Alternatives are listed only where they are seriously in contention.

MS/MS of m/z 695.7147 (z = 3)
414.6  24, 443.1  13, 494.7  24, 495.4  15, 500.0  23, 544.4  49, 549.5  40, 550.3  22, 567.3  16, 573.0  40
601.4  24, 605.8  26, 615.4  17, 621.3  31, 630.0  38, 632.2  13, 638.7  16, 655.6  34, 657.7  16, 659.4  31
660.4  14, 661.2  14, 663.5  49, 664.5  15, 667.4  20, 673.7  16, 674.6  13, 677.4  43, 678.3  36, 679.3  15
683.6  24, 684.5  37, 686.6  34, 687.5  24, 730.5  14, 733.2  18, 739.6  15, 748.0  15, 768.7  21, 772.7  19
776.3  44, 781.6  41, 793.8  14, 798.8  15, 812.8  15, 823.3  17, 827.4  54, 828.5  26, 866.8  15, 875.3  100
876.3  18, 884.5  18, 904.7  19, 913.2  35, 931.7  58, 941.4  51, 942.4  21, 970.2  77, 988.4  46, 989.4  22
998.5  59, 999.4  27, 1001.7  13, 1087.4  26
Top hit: FEDVADVVIVGGGPAGLSAAIK
Confidence in the match: 99%
Alternative assignments: none
Mods: none | Chemical formula: C94H153N23O30 | Monoisotopic mass: 2084.1154 Da | Mass error: +3.3 ppm | Intensity explained: 51% | Bond coverage: 11 of 21 | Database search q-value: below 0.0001 | From protein: Electron transfer flavoprotein-ubiquinone oxidoreductase (BEMITA_LOCUS167, A0AAI8UPP6) | Location: 51-72 | Measured neutral mass: 2084.122 Da
Fragment assignments: y12 2+ 500.0 | y13 2+ 549.5 | b11 2+ 573.0 | b12 2+ 601.4 | y14 2+ 605.8 | b13 2+ 630.0 | y15 2+ 655.6 | y7 659.4 | y7 iso1 660.4 | b7 776.3 | b17 2+ 798.8 | y9 827.4 | y9 iso1 828.5 | b8 875.3 | b8 iso1 876.3 | y10 884.5 | b20 2+ 913.2 | y11 941.4 | y11 iso1 942.4 | b21 2+ 970.2 | b9 988.4 | b9 iso1 989.4 | y12 998.5 | y12 iso1 999.4 | b10 1087.4

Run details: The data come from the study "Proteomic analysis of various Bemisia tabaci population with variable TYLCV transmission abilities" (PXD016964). Species: Bemisia tabaci. Sample details: material: whole adult insects; medium: cotton seedlings. The digestion used trypsin. Instrument for these spectra: LTQ Orbitrap Velos. Fragment tolerance: 0.5 m/z.